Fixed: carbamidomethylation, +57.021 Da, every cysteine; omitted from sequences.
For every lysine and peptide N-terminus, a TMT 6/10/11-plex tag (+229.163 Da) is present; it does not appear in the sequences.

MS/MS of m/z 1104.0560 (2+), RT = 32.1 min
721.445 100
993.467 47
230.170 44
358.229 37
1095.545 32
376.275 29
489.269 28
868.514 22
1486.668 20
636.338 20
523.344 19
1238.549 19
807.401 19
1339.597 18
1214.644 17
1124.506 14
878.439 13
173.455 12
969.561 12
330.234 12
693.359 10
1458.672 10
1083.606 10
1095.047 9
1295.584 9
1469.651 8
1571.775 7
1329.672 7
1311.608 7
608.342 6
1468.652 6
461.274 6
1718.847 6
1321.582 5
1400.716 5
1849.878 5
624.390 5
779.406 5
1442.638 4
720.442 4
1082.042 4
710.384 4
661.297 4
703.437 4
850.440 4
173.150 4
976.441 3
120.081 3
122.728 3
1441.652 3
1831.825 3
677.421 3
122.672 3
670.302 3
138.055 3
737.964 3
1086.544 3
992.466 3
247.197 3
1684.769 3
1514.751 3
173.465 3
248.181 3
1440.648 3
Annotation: 376.275 -> y1, 523.344 -> y2, 624.390 -> y3, 721.445 -> y4, 868.514 -> y5, 969.561 -> y6, 1083.606 -> y7, 1214.644 -> y8, 1329.672 -> y9, 1400.716 -> y10, 1514.751 -> y11, 1571.775 -> y12, 1718.847 -> y13, 1849.878 -> y14, 358.229 -> b1, 489.269 -> b2, 636.338 -> b3, 693.359 -> b4, 807.401 -> b5, 878.439 -> b6, 993.467 -> b7, 1124.506 -> b8, 1238.549 -> b9, 1339.597 -> b10, 1486.668 -> b11, 1684.769 -> b13, 1831.825 -> b14, 703.437 -> y4-H2O, 976.441 -> b7-NH3, 1321.582 -> b10-H2O, 1468.652 -> b11-H2O, 1469.651 -> b11-NH3, 330.234 -> a1, 461.274 -> a2, 608.342 -> a3, 779.406 -> a5, 850.440 -> a6, 1311.608 -> a10, 1458.672 -> a11, 1095.047 -> parent-H2O 2+, 1095.545 -> parent-NH3 2+, 120.081 -> Imm-F, 230.170 -> cleaved tag
Candidate: QMFGNADMNTFPTFK 99%
Mods: only the fixed ones
Chemical formula: C94[13C]8H153N21[15N]2O27S2
Mass error: +0.8 ppm
Backbone bonds with an ion: 14 of 14
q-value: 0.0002
Source protein: ATP synthase peripheral stalk subunit F6, mitochondrial (ATP5PF, P18859)
Location: 80-94
Neutral mass: 2206.097 Da
Order not fixed by the main ion series: none

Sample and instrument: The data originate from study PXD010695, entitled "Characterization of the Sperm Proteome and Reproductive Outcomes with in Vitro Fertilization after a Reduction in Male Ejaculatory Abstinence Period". Sampled organism(s): Homo sapiens. Sample details: material: sperm from semen; clinical group: normal. Cleaved with trypsin. Acquisition: HCD on Orbitrap Fusion.